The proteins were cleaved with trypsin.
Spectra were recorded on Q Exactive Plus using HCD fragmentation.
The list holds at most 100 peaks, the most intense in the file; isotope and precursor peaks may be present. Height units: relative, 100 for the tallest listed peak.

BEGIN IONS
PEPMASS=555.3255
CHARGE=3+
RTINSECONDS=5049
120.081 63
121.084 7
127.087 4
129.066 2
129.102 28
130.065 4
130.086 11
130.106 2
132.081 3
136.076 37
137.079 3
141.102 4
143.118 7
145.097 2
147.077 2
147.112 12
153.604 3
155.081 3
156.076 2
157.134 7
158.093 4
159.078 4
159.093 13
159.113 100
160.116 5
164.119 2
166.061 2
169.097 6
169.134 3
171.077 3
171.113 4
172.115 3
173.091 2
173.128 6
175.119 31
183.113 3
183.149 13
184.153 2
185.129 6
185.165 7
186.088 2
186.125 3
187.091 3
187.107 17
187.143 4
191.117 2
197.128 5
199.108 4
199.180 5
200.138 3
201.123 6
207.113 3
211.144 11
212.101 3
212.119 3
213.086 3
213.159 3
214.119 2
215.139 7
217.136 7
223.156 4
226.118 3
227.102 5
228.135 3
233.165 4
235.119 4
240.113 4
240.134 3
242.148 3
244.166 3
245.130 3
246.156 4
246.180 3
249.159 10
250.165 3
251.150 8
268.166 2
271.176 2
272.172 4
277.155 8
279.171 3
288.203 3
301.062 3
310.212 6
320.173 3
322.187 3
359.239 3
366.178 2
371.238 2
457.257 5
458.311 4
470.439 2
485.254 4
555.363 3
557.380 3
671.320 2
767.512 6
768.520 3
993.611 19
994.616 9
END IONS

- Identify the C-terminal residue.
  R, that is, arginine.

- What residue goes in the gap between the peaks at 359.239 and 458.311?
  The gap is 99.072, which matches valine (V), residue mass 99.068.

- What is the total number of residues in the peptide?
  15 residues long.

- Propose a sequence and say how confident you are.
  1) SVFSIHPEPLVVLAR	0.98

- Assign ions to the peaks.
  175.119 y_1, 246.156 y_2, 359.239 y_3, 458.311 y_4, 557.380 y_5, 767.512 y_7, 993.611 y_9, 187.107 b_2, 158.093 y_1-NH3, 169.097 b_2-H2O, 159.113 a_2, 310.212 internal PLV, 485.254 internal FSIH, 120.081 immonium F, 121.084 immonium F iso1, 160.116 a_2 iso1, 768.520 y_7 iso1, 994.616 y_9 iso1

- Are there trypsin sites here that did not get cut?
  Missed sites: 0.

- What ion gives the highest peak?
  m/z: 159.113 | Ion: a_2 | Description: the first 2 residues (SV), charge 1+, minus CO

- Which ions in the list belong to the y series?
  y1, y2, y3, y4, y5, y7 and y9.

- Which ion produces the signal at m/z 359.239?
  m/z 359.239 is y_3: the last 3 residues (LAR), charge 1+.